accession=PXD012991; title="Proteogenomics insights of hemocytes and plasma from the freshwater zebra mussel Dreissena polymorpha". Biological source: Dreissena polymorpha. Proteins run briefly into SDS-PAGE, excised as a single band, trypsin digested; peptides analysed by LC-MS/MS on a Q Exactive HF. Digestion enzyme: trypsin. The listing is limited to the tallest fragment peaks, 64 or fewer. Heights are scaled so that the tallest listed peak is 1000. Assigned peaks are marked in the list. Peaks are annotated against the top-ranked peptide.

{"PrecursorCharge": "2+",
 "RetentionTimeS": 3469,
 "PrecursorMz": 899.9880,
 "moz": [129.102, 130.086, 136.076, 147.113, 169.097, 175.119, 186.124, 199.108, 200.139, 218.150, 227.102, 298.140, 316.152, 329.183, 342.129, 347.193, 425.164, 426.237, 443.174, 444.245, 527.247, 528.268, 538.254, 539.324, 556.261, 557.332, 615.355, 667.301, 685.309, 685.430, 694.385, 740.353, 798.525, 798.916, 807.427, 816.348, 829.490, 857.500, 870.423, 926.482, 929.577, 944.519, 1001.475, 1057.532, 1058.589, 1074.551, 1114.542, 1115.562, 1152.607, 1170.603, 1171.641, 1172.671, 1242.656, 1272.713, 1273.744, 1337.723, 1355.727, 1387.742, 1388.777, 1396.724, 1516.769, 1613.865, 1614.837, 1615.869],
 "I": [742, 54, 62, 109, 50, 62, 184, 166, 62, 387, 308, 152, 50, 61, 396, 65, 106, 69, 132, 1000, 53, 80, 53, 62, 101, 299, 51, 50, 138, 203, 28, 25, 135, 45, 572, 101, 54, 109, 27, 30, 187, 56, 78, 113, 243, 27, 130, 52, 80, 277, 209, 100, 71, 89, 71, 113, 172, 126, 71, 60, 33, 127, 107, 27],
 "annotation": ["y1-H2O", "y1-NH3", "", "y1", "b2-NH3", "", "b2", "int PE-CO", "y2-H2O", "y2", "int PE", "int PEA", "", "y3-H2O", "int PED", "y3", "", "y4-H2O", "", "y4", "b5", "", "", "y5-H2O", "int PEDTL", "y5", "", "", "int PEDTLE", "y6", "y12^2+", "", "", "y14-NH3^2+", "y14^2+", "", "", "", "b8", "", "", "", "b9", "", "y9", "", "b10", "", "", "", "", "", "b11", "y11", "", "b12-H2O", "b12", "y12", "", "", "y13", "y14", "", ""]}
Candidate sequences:
1. GKPEDTLEMLKLPEAK	99%
PTMs: none; Calculated mass: 1797.9546 Da; Error: +3.8 ppm; Cleavages seen: 13 of 15; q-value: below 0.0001; Protein match: Ras GTPase-activating-like protein IQGAP1 (DPMN_106592, A0A9D4K591); Position in protein: 674-689